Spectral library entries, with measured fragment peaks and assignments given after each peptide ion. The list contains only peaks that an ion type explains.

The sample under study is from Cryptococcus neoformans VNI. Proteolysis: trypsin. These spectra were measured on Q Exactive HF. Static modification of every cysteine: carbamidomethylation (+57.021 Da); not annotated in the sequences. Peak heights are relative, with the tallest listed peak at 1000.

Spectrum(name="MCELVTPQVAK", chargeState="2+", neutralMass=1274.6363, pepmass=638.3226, peakList={70.066: (390, "Imm-P"), 72.081: (581, "Imm-V"), 84.045: (100, "Imm-E-H2O"), 84.081: (96, "Imm-K-NH3"), 86.097: (1000, "Imm-L/I"), 101.071: (157, "Imm-Q"), 102.055: (147, "Imm-E"), 104.053: (225, "Imm-M"), 129.102: (316, "y(1)-H2O"), 147.112: (196, "y(1)"), 200.138: (68, "y(2)-H2O"), 201.123: (64, "y(2)-NH3"), 218.149: (68, "y(2)"), 264.082: (100, "a(2)"), 292.077: (314, "b(2)"), 421.120: (258, "b(3)"), 534.203: (129, "b(4)"), 542.329: (174, "y(5)"), 572.803: (57, "y(10) 2+"), 643.374: (219, "y(6)"), 742.446: (171, "y(7)")})
P(correct): 99%

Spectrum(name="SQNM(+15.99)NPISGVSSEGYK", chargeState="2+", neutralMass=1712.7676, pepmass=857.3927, peakList={136.075: (205, "Imm-Y"), 147.113: (580, "y(1)"), 216.098: (828, "b(2)"), 330.141: (388, "b(3)"), 367.198: (391, "y(3)"), 376.129: (496, "int. NM(+15.99)N"), 477.177: (532, "b(4)"), 573.207: (240, "b(5)-H2O"), 574.192: (232, "b(5)-NH3"), 583.270: (250, "y(5)"), 591.219: (681, "b(5)"), 670.305: (1000, "y(6)"), 749.843: (291, "y(14) 2+"), 913.427: (238, "y(9)")})
P(correct): 99%